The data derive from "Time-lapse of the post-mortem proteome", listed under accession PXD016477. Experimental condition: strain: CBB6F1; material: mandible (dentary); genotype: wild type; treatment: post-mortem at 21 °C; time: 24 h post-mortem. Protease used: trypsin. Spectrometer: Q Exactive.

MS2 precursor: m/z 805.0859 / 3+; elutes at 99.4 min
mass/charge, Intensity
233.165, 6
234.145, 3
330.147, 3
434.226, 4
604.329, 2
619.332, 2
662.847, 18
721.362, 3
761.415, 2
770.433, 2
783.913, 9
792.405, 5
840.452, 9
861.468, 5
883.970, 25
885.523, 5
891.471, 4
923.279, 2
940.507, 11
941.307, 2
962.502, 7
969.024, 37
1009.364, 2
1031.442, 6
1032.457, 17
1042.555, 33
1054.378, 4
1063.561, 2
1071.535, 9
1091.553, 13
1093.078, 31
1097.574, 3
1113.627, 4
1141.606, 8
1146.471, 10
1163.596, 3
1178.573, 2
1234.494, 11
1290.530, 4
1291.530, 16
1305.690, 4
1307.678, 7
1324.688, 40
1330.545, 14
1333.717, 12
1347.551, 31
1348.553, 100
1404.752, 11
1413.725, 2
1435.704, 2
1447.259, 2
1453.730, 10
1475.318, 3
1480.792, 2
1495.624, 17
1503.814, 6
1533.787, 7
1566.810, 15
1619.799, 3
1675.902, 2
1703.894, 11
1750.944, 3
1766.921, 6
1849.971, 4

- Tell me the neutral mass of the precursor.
  2412.236 Da, i.e. (m/z − 1.00728) × 3.

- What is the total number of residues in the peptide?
  Number of residues: 23.

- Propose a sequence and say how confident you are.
  MPTFGLSLLEPRPSGPEAVAESK
Confidence: almost certain

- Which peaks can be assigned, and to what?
  234.145 [y2] | 330.147 [b3] | 434.226 [y4] | 604.329 [y6] | 662.847 [y13^2] | 783.913 [y15^2] | 840.452 [y16^2] | 883.970 [y17^2] | 940.507 [y18^2] | 969.024 [y19^2] | 1042.555 [y20^2] | 1071.535 [y11] | 1093.078 [y21^2] | 1141.606 [y22^2] | 1324.688 [y13] | 1435.704 [y14-18] | 1453.730 [y14] | 1566.810 [y15] | 1766.921 [y17]

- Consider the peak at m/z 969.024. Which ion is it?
  The identity of the m/z 969.024 peak is y19^2: the last 19 residues (GLSLLEPRPSGPEAVAESK), charge 2+.

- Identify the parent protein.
  Periaxin (Prx, O55103), residues 393 to 415.

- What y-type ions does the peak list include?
  y2, y4, y6, y11, y13, y14, y15, y16, y17, y18, y19, y20, y21 and y22.